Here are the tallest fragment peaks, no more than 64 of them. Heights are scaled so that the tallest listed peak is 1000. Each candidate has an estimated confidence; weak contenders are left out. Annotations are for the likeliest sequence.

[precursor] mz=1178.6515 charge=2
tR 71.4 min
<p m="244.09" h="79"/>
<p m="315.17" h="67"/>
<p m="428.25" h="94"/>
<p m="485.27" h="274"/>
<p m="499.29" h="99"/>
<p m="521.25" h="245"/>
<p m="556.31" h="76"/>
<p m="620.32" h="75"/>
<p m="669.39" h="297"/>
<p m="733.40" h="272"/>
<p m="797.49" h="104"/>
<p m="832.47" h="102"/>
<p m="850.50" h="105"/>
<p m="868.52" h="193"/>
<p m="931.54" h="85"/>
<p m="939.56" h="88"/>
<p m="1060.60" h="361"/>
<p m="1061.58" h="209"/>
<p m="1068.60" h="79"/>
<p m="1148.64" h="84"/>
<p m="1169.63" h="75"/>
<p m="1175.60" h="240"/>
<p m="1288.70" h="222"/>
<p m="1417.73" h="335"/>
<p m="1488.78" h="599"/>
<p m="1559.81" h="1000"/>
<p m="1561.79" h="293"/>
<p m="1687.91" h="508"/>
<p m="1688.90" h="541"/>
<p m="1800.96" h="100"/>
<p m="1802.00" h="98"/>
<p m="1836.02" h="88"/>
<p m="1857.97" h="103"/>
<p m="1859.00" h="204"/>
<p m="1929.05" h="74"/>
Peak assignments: 521.25 -> y5; 620.32 -> y6 +V; 733.40 -> y7 +L; 832.47 -> y8 +V; 931.54 -> y9 +V; 1060.60 -> y10 +E; 1175.60 -> y11 +D; 1288.70 -> y12 +I; 1417.73 -> y13 +E; 1488.78 -> y14 +A; 1559.81 -> y15 +A; 1687.91 -> y16 +K; 1800.96 -> y17 +L; 1929.05 -> y19 +AG; 428.25 -> b4; 499.29 -> b5 +A; 556.31 -> b6 +G; 669.39 -> b7 +L; 797.49 -> b8 +K; 868.52 -> b9 +A; 939.56 -> b10 +A; 1068.60 -> b11 +E; 1836.02 -> b18; 850.50 -> b9-H2O; 1169.63 -> precursor-H2O^2; 244.09 -> int DAG; 315.17 -> int KDA
Shortlist:
* ALKDAGLKAAEIDEVVLVGGMTR: 0.99
Calculated mass: 2355.2832 Da
Matched intensity: 76%
Cleavages seen: 15 of 22
Protein: Chaperone protein DnaK (dnaK, A0A1I7NT71)
Residues: 319-341
Measured neutral mass: 2355.288 Da
Stretches of unproven order: A1-D4, G19-R23

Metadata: Biological source: Hyphomicrobium sp. MC8b. Cell pellets lysed in LDS buffer with bead beating; short SDS-PAGE, single gel band in-gel trypsin digestion; nanoLC C18 90-min gradient on Q Exactive HF, Top20 data-dependent HCD, label-free quantification. The sample: strain: MC8b; material: cells; medium: mineral minimal medium; time: exponential phase; genome: PRJEB40967. Digested with trypsin. What were the spectra measured on? Q Exactive HF.